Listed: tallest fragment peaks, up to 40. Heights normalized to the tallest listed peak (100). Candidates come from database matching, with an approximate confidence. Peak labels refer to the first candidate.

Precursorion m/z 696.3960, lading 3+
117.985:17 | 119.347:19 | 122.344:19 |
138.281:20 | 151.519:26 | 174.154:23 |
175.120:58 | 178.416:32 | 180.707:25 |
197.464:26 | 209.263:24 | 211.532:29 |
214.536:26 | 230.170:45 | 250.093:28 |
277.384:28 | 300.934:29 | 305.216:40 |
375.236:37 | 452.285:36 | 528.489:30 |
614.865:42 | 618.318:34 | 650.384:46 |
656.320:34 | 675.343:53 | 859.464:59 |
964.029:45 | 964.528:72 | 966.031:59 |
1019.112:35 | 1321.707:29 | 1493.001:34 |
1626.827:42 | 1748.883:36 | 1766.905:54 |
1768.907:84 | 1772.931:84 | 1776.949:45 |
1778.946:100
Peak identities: 175.120 is y1 +R, 375.236 is y3 +VT, 618.318 is y5 +NE, 675.343 is y6 +G, 859.464 is y8 +AI, 452.285 is b1 +[TMTpro]-F, 614.865 is b5++, 650.384 is b6++ +A, 305.216 is intact tag
Top hit: [TMTpro]-FK[TMTpro]NTEAIGNEVTR
Conf.: 0.99
Formula: C79[13C]14H153N21[15N]4O28
Theoretical neutral mass: 2086.1668 Da
Error: -0.3 ppm
Backbone bonds with an ion: 7 of 12
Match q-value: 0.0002
Protein's organism: Mus musculus
Observed mass: 2086.166 Da

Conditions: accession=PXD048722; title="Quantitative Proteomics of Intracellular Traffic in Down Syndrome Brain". The sample was prepared from Mus musculus. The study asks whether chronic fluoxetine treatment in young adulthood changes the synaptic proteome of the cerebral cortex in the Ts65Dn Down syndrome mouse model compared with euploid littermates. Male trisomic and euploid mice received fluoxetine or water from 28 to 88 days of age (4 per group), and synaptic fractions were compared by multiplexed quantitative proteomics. Sample details: strain: Ts65Dn x B6C3F1 offspring; material: cerebral cortex synaptic fraction; extract: Triton-insoluble synaptic fraction. Proteins were digested with trypsin. The peptides were measured on Orbitrap Fusion.